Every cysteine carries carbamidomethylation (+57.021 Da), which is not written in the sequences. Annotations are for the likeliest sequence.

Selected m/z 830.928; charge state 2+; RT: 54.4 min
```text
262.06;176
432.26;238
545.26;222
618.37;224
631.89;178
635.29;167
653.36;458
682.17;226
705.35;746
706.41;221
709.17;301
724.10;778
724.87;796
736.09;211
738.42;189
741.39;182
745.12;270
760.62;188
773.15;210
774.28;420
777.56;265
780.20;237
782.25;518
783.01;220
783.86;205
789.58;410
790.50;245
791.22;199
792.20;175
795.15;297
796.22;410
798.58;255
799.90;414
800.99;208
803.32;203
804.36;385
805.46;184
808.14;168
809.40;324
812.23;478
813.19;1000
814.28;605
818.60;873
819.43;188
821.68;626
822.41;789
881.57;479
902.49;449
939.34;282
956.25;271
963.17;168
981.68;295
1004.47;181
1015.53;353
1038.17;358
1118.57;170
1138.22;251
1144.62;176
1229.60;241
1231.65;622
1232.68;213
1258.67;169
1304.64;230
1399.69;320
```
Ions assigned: 262.06 is y2+; 432.26 is y4+; 545.26 is y5+; 618.37 is a7+; 741.39 is b8-H2O+; 745.12 is y14++; 774.28 is y7+; 821.68 is parent-H2O++; 902.49 is y8+; 1015.53 is y9+; 1144.62 is y10+; 1229.60 is b12+; 1231.65 is y11+; 1232.68 is y11+ iso1; 1399.69 is b14+
Peptide candidates:
* TAASVSELQDNLGISR [high, 99%]
Modifications: none; Molecular formula: C68H117N21O27; Calculated mass: 1659.8428 Da; Cleavages seen: 9 of 15; Order not fixed by the main ion series: T1-A2, A3-V5, D10-N11, G13-I14, S15-R16

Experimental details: Proteins were digested with trypsin. Method used for fragmentation: CID. Fragment masses are of low resolution, good to about 0.5 m/z.